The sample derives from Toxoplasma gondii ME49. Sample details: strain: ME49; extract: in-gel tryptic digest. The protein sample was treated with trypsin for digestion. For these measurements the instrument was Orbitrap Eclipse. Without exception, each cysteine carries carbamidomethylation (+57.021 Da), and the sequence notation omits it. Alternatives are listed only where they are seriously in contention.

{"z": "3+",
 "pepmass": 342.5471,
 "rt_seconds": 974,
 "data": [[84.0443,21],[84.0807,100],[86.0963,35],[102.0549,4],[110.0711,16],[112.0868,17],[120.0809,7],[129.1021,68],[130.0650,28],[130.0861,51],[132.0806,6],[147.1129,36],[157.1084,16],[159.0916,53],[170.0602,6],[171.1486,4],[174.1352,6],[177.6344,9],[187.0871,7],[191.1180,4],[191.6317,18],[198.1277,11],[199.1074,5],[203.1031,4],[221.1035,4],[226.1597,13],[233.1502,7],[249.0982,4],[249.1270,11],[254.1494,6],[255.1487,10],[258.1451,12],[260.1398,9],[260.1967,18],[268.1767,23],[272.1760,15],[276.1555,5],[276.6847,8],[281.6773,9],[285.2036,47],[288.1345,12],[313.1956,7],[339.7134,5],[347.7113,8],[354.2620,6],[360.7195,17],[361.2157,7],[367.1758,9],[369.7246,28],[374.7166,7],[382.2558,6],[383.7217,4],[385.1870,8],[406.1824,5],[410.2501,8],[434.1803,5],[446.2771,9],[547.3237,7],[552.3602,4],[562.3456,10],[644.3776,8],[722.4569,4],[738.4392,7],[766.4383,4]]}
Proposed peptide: RKPPTWLK
Conf.: confident
Lower-ranked matches: -
PTMs: none | Calculated monoisotopic mass: 1024.6182 Da | Mass error: +1.3 ppm | Backbone bonds with an ion: 6 of 7 | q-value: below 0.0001 | Protein match: Ribosomal protein RPS13 (RPS13, A0A125YSG4) | Protein positions: 20-27 | Precursor neutral mass: 1024.619 Da
Peaks accounted for: imm(K-NH3) at 84.0807, imm(L/I) at 86.0963, imm(R-NH3) at 112.0868, y1-H2O at 129.1021, y1-NH3 at 130.0861, y1 at 147.1129, imm(W) at 159.0916, b3²⁺ at 191.6317, y2 at 260.1967, b2-NH3 at 268.1767, b5-H2O²⁺ at 281.6773, b2 at 285.2036, a3 at 354.2620, internal PTW-H2O at 367.1758, b6-H2O²⁺ at 374.7166, b3 at 382.2558, b6²⁺ at 383.7217, internal PTW at 385.1870, y3 at 446.2771, y4 at 547.3237, b5-H2O at 562.3456, y5 at 644.3776, a6 at 738.4392, b6 at 766.4383